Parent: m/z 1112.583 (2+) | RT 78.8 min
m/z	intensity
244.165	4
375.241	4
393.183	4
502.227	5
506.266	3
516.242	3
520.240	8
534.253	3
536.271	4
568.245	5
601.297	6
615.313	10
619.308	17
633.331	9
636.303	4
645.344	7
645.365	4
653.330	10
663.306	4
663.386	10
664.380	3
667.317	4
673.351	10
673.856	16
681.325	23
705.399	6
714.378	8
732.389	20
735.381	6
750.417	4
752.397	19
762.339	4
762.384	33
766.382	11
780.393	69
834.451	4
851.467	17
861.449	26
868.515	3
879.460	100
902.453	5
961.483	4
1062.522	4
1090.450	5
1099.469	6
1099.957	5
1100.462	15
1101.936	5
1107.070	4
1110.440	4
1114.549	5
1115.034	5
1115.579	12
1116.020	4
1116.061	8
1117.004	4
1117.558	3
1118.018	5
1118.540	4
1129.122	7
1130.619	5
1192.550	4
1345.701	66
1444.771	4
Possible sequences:
  LFSEGFVVPPGTTYTAIEAPK (prob. 0.90)
PTMs: none | Calculated mass: 2223.1463 Da | Matched intensity: 60% | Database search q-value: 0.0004
What each peak is: 879.460 (b8), 780.393 (b7), 1345.701 (y13), 762.384 (b7-H2O), 861.449 (b8-H2O), 681.325 (b6), 752.397 (a7), 851.467 (a8), 673.856 (y13²⁺ 13C), 653.330 (a6), 673.351 (y13²⁺), 520.240 (int. PGTTY), 714.378 (y14-NH3²⁺), 244.165 (y2), 1444.771 (y14), 534.253 (b5), 516.242 (b5-H2O)

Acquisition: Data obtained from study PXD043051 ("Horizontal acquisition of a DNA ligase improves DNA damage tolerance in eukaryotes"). The sample material stems from Adineta vaga. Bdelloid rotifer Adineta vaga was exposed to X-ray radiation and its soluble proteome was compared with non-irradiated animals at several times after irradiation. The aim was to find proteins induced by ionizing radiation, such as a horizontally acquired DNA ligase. Proteolysis was carried out with trypsin. Measurements were performed with timsTOF Pro as the instrument.